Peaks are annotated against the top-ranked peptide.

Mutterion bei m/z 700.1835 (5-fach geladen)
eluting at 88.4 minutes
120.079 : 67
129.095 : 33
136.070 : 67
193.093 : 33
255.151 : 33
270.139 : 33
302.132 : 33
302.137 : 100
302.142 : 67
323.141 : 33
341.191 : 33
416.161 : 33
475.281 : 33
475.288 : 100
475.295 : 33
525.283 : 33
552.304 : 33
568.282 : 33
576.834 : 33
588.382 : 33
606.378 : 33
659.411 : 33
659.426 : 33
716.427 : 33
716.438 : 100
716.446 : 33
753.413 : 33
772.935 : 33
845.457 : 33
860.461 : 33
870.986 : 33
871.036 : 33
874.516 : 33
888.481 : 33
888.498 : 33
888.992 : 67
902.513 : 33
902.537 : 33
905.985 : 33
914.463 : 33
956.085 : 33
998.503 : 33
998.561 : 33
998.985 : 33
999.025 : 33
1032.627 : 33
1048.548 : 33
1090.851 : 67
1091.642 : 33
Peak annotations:
120.079  imm(F)
302.137  b3
475.288  y5
588.382  y6
659.411  y7
716.427  y8
845.457  y9
888.481  b16++
998.503  b18++
1091.642  b10
Possible identities:
1) TAEIKHARLAM[Oxidation]VSFFGYGVQALSTGEGALGSLAK (confidence 0.90)
Modifications: oxidation on M11 | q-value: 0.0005 | Measured neutral mass: 3495.881 Da | Residues the ladder does not order: T1-E3, I4-A10, M11-G16, Y17-G18, V19-G25, G30-K34

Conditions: Sample from Chlamydomonas reinhardtii. The enzyme used for digestion was trypsin. Note that the instrument was TripleTOF 5600.